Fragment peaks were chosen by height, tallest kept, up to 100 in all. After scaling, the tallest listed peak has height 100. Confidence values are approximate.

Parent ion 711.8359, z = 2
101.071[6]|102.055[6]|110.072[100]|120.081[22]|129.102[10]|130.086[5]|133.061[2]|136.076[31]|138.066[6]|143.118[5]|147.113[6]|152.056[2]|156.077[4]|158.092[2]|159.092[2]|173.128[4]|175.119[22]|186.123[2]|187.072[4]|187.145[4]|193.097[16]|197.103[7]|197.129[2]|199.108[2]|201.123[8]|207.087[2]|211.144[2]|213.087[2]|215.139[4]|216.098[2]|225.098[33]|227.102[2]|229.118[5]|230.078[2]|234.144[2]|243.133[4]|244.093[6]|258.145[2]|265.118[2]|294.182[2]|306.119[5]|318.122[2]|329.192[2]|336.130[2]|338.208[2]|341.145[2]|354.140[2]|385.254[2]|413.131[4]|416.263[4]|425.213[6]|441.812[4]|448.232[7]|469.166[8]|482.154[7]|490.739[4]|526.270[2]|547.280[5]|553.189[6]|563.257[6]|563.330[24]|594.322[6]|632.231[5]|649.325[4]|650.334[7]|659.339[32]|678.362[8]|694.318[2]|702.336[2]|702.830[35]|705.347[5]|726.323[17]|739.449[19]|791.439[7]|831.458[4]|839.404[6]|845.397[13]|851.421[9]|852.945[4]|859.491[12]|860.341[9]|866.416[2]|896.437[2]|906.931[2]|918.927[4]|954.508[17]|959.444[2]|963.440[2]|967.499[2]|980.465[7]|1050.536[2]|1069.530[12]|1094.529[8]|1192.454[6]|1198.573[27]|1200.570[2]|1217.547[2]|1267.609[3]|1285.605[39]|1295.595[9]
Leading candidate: HSEDYIDFLQR - confident, 99%
Elemental formula: C63H91N17O21
Source protein: Histone deacetylase 3 (HDAC3, O15379)
Position in protein: 62-72
Precursor neutral mass: 1421.657 Da
Order taken from the database: L9-Q10
Annotated peaks:
101.071 imm Q
102.055 imm E
110.072 imm H
120.081 imm F
136.076 imm Y
158.092 y1-NH3
175.119 y1
197.103 a2
201.123 int. ID-CO
207.087 b2-H2O
225.098 b2
229.118 int. ID
336.130 b3-H2O
354.140 b3
416.263 y3
469.166 b4
563.330 y4
632.231 b5
678.362 y5
702.830 precursor-H2O++
791.439 y6
860.341 b7
954.508 y7
1069.530 y8
1198.573 y9
1285.605 y10

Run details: Origin (species): Homo sapiens. Recorded for this sample: run type: fraction series; strain: Hep3B; material: cells; health: hepatocellular carcinoma; method: Q Exactive, data-dependent LC-MS/MS; fraction: fraction 2. Precursor fragmentation: HCD.